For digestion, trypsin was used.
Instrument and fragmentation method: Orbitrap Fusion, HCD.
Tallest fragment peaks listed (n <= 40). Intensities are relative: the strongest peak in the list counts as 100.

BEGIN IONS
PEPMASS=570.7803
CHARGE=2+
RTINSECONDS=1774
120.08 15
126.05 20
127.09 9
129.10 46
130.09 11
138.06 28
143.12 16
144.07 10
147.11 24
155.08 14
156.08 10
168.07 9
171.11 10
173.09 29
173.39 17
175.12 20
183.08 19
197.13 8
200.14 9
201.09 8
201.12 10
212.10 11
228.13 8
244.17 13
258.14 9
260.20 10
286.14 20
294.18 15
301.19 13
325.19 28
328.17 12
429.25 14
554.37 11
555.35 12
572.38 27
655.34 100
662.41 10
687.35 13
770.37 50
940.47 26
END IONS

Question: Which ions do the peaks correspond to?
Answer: y1 +K (147.11); y2 +P (244.17); y3 +G (301.19); y4 +Q (429.25); y6 +PE (655.34); y6²⁺ (328.17); y7 +D (770.37); y9 +GL (940.47); b2 +EA (201.09); y1-H2O (129.10); y1-NH3 (130.09); b2-H2O (183.08); a2 (173.09); int(GP-CO) (127.09); int(GL-CO) (143.12); int(GP) (155.08); int(GL) (171.11); int(GLD) (286.14)

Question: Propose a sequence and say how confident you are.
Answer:
* EAGLDPEQGPK, probability 99%

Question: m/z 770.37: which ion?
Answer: For m/z 770.37, the assignment is y7: the last 7 residues (DPEQGPK), charge 1+.

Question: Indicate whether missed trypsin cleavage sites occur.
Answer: No.

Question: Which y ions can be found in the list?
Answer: y1, y2, y3, y4, y6, y7 and y9.